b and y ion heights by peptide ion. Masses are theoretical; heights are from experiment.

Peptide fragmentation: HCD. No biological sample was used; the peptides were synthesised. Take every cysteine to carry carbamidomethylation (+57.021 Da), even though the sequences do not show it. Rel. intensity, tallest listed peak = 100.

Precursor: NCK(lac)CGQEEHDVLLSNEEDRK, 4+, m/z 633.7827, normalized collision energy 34
147.113	18	y1
152.111	5	y2++
303.214	28	y2
338.667	4	y5++
395.688	10	y6++
418.241	18	y3
439.204	21	y7++
547.283	50	y4
635.228	6	b4
659.336	5	y11++
665.743	11	b10++
676.326	36	y5
715.277	11	b11++
727.865	15	y12++
790.369	39	y6
792.387	7	y13++
828.361	6	b13++
856.908	19	y14++
877.401	100	y7
949.448	25	y16++
990.485	36	y8
1103.569	22	y9
1202.638	10	y10
1317.664	8	y11

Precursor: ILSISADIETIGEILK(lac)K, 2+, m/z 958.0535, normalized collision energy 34
147.113	18	y1
227.175	86	b2
314.207	100	b3
347.229	77	y2
427.292	10	b4
460.313	51	y3
573.397	38	y4
585.361	8	b6
700.388	14	b7
701.395	7	y12++
702.440	10	y5
759.461	64	y6
872.545	19	y7
973.593	33	y8
1102.635	29	y9
1215.719	14	y10
1330.746	23	y11
1401.784	13	y12
1488.816	19	y13

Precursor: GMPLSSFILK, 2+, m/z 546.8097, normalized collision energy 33
147.113	32	y1
189.069	10	b2
260.197	14	y2
373.281	8	y3
452.779	71	y8++
607.381	7	y5
694.413	100	y6
807.497	53	y7
904.550	40	y8